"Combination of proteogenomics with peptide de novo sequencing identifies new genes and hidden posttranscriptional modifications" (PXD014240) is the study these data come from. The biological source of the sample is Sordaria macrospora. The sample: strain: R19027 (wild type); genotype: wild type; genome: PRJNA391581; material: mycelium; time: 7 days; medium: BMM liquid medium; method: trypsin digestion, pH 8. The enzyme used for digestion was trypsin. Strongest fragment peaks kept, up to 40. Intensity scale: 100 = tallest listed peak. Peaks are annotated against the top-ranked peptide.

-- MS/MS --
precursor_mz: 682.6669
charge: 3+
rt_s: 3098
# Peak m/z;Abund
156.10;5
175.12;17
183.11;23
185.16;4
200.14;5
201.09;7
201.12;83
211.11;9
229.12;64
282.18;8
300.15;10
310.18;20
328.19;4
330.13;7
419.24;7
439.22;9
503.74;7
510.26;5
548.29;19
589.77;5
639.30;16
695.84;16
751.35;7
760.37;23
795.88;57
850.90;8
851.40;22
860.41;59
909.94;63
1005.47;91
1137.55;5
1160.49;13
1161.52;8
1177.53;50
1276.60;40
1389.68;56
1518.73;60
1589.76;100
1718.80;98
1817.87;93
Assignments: y1+ at 175.12, int(EA) at 201.09, a2+ at 201.12, b2-H2O+ at 211.11, b2+ at 229.12, int(VEA) at 300.15, b3-H2O+ at 310.18, b3+ at 328.19, int(EAE) at 330.13, y3+ at 419.24, b4-H2O+ at 439.22, b5-H2O+ at 510.26, y4+ at 548.29, b6-H2O+ at 639.30, y13-NH3++ at 751.35, y15-H2O++ at 850.90, y8+ at 1005.47, y10-NH3+ at 1160.49, y10+ at 1177.53, y11+ at 1276.60, y12+ at 1389.68, y13+ at 1518.73, y14+ at 1589.76, y15+ at 1718.80, y16+ at 1817.87
ID: EVVEAELVGDGERDELMR
P(correct): 0.99
Elemental formula: C84H140N24O33S | Calculated mass: 2044.9735 Da | Error: +2.6 ppm | Share of listed intensity explained: 74% | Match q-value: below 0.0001 | Protein: AB hydrolase-1 domain-containing protein (SMACR_02069, A0A8S8ZSD8) | Taxon: Sordaria macrospora | Neutral mass: 2044.979 Da | Order not fixed by the main ion series: E1-V2, G9-D10, G11-D14, L16-M17